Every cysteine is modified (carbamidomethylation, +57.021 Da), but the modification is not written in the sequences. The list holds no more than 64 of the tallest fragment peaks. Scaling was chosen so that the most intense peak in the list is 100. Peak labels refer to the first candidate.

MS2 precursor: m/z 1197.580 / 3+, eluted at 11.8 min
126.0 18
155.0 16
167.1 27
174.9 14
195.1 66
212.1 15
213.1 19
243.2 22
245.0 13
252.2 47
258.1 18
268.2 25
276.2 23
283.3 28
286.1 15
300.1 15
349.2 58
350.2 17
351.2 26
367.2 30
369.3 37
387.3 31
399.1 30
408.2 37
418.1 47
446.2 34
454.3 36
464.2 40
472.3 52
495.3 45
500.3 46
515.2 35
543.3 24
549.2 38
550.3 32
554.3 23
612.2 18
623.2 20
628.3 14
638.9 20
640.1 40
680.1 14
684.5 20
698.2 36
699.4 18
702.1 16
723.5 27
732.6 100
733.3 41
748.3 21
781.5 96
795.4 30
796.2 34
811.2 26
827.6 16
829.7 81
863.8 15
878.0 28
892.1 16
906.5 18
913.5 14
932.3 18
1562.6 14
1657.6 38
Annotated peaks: {"y3²⁺": 167.1, "y1": 174.9, "b2": 243.2, "y2-NH3": 245.0, "b4": 387.3, "b5": 500.3, "y5": 549.2, "b7": 684.5, "b8-H2O or y15-H2O²⁺": 723.5, "y15²⁺": 732.6, "y18²⁺": 878.0, "y19²⁺": 906.5, "y17": 1657.6}
Leading candidate: ELSGLPSGPSAGSGPPPPPPGPPPPPVSTSSGSDESASR
P(correct): 0.90
Modified residues: none | Chemical formula: C154H240N42O57 | Calculated monoisotopic mass: 3589.7172 Da | Matched intensity: 22% | Measured neutral mass: 3589.718 Da | Stretches of unproven order: E1-L2, S3-G4, P6-S7, G8-P20, P25-D34, E35-S36, A37-S38

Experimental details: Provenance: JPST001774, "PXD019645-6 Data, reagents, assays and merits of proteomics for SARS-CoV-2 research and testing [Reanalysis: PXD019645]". Protease for the digest: trypsin. Acquisition instrument: Orbitrap Fusion Lumos. Expect fragment mass errors of up to 0.5 m/z.